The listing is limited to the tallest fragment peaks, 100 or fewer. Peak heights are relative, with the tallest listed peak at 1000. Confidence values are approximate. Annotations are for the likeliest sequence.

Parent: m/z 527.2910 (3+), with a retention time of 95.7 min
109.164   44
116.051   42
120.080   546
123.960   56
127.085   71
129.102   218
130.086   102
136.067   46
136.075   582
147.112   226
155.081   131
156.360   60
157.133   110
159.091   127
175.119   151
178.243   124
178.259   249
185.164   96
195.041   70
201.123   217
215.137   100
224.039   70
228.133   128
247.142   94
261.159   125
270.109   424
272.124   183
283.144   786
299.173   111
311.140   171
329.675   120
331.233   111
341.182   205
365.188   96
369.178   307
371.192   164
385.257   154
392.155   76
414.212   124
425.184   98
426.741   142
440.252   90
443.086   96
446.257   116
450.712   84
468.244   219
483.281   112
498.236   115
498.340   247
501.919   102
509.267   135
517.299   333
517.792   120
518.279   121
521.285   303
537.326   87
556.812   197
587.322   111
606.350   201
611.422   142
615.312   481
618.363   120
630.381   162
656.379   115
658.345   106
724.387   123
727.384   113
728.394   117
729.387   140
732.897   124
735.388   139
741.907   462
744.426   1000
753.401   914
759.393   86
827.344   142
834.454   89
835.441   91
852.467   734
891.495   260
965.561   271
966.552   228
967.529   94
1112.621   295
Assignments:
120.080,imm(F)
127.085,a2
129.102,y1-18
130.086,y1-17
147.112,y1
155.081,b2
247.142,internal VF
261.159,internal FI
270.109,b3
272.124,internal GDV
341.182,a4
369.178,b4
371.192,internal GDVV
426.741,y7^2
440.252,a5
468.244,b5
483.281,y8^2
521.285,parent-18^3
537.326,y4
556.812,y9^2
587.322,a6
606.350,y10^2
615.312,b6
728.394,b7
732.897,y13-18^2
735.388,y6-18
741.907,y13^2
753.401,y6
834.454,y7-18
835.441,y7-17
852.467,y7
965.561,y8
1112.621,y9
Potential peptides:
1) PGDVVFIVSERPHK	99%
Mods: none | Formula: C72H114N20O20 | Precursor mass error: -0.4 ppm | Matched intensity: 49% | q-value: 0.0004 | Peptide ends: one end was not made by the enzyme | Order taken from the database: S9-E10, R11-H13

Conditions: The sample: organism: Saccharomyces cerevisiae. Peptides were produced with trypsin as the protease. Fragmentation technique: HCD.